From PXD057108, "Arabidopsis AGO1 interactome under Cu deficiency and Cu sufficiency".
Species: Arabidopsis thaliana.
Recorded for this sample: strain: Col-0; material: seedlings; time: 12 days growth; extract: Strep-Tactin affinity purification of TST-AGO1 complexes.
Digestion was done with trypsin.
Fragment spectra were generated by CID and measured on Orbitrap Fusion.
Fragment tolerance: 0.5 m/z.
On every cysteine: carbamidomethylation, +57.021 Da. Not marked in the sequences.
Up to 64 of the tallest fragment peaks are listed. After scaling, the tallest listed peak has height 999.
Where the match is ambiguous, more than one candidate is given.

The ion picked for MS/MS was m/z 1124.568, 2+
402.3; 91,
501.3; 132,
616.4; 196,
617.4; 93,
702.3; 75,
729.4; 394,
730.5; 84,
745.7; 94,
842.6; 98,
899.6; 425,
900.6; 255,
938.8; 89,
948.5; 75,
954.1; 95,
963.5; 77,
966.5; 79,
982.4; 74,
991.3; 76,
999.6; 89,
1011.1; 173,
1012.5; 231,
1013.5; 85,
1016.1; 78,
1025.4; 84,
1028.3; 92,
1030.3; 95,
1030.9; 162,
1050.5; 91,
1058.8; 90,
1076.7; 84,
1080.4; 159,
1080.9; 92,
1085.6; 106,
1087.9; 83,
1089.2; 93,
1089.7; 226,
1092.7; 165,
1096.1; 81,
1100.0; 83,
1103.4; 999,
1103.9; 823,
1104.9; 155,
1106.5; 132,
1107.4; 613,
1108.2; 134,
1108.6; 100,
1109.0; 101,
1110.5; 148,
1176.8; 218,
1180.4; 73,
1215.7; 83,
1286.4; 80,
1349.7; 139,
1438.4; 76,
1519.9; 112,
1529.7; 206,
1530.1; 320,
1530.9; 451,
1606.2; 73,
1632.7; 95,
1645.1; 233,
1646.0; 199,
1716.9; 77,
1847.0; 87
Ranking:
- STQSEADPFCLLGLLDVLNR: 99%
Molecular formula: C97H158N26O33S
Matched intensity: 36%
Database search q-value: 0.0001
Observed mass: 2247.121 Da
Stretches of unproven order: S1-T2, S4-A6, P8-F9, C10-L11, L18-R20
Ion assignments: y_3 at 402.3; y_4 at 501.3; y_5 at 616.4; y_5 iso1 at 617.4; b_7-NH3 at 702.3; y_6 at 729.4; y_6 iso1 at 730.5; y_7 at 842.6; y_8 at 899.6; y_8 iso1 at 900.6; b_9 at 963.5; y_17 2+ at 966.5; y_9 at 1012.5; y_9 iso1 at 1013.5; y_18 2+ at 1030.9; b_10-NH3 at 1106.5; b_12 at 1349.7; b_14 at 1519.9; y_13 at 1530.1; b_15 at 1632.7; y_14 at 1645.1; y_14 iso1 at 1646.0; b_17 at 1847.0